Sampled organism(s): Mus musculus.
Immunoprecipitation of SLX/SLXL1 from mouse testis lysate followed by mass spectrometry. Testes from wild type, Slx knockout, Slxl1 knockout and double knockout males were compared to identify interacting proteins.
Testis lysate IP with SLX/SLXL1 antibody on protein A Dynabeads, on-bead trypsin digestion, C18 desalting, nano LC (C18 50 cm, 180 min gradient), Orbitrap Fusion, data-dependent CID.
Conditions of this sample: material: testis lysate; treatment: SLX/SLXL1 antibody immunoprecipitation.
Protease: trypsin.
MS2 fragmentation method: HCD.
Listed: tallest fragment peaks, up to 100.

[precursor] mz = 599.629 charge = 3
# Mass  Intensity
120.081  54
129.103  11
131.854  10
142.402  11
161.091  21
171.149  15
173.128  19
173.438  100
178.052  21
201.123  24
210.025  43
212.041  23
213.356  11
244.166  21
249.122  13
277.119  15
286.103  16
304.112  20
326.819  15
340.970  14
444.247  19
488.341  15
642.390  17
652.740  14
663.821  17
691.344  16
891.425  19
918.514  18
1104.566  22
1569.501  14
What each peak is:
ion	m/z
y2+ +PK	244.17
y6+	642.39
y8+ +FE	918.51
y10+ +AD	1104.57
b3+ +TSD	304.11
y1-H2O+	129.10
b3-H2O+	286.10
a2+	161.09
imm. F	120.08
Possible peptides:
1) TSDIFEADFENGVKPK [0.90]
PTMs: none | Molecular formula: C80H121N19O28 | Matched intensity: 31% | Bonds covered: 5 of 15 | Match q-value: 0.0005 | From protein: Unconventional prefoldin RPB5 interactor (Uri1, Q3TLD5) | Protein positions: 185-200 | Neutral mass: 1795.865 Da | Residues whose order the peaks leave open: T1-D3, I4-E6, A7-D8, F9-E10, N11-K14, P15-K16